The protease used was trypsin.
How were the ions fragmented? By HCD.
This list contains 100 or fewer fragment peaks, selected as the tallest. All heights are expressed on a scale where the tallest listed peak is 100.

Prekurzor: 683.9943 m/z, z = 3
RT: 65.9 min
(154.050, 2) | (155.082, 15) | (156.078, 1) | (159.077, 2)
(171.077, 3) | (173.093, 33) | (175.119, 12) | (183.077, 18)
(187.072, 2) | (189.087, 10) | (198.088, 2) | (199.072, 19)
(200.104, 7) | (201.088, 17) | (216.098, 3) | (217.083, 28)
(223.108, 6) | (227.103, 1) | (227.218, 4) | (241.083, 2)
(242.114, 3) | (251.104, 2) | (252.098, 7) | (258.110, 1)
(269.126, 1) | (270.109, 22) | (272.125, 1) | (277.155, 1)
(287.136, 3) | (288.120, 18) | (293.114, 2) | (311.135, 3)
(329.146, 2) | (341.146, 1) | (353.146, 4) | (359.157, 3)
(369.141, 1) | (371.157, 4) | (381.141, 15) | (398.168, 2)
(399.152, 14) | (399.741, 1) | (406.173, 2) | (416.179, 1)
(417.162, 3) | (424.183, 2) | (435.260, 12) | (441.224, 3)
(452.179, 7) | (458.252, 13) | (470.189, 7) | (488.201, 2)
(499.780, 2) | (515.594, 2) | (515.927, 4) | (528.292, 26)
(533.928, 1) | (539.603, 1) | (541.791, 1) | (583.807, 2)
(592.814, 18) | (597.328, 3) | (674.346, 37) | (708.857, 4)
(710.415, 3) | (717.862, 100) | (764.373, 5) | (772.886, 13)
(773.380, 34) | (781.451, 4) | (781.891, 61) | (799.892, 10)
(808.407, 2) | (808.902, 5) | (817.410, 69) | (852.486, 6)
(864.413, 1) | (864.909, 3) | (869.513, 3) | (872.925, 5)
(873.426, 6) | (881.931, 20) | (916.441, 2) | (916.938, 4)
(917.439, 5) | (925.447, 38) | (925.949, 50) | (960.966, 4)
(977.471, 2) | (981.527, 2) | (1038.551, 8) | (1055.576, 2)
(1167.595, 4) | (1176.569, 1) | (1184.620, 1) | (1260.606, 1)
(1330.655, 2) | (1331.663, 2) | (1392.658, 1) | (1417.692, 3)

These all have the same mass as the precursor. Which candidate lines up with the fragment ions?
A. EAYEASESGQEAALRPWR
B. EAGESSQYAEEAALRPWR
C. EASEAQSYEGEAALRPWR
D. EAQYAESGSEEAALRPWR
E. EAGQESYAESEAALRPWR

C, namely EASEAQSYEGEAALRPWR. Matched b and y ions: 9 for A, 10 for B, 21 for C, 10 for D and 10 for E.

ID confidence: confident
Assigned peaks:
159.077 → int(AS)
173.093 → a2
175.119 → y1
183.077 → b2-H2O
187.072 → int(EG)
189.087 → int(SE-CO)
198.088 → int(QS-H2O)
199.072 → int(SE-H2O)
200.104 → int(AQ)
201.088 → b2
216.098 → int(QS)
217.083 → int(SE)
223.108 → int(SY-CO)
251.104 → int(SY)
258.110 → int(GEA)
269.126 → int(AQS-H2O)
270.109 → b3-H2O
272.125 → int(EAA)
287.136 → int(AQS)
288.120 → b3
293.114 → int(YE)
311.135 → int(EAQ-H2O)
329.146 → int(EAQ)
359.157 → int(ASEA)
399.152 → b4-H2O
399.741 → y6++
416.179 → int(SEAQ)
417.162 → b4
435.260 → y7++
441.224 → y3-NH3
458.252 → y3
470.189 → b5-H2O
488.201 → b5
499.780 → y8++
528.292 → y9++
583.807 → y10-H2O++
592.814 → y10++
597.328 → y4-NH3
674.346 → y11++
708.857 → y12-H2O++
710.415 → y5-NH3
717.862 → y12++
772.886 → y13-H2O++
773.380 → y13-NH3++
781.451 → y6-NH3
781.891 → y13++
808.407 → y14-H2O++
808.902 → y14-NH3++
817.410 → y14++
852.486 → y7-NH3
869.513 → y7
872.925 → y15-H2O++
873.426 → y15-H2O++ iso1
881.931 → y15++
916.441 → y16-H2O++
916.938 → y16-NH3++
917.439 → y16-NH3++ iso1
925.447 → y16++
925.949 → y16++ iso1
960.966 → y17++
981.527 → y8-NH3
1038.551 → y9-NH3
1055.576 → y9
1167.595 → y10-NH3
1184.620 → y10
1330.655 → y11-NH3
1331.663 → y11-NH3 iso1
1417.692 → y12-NH3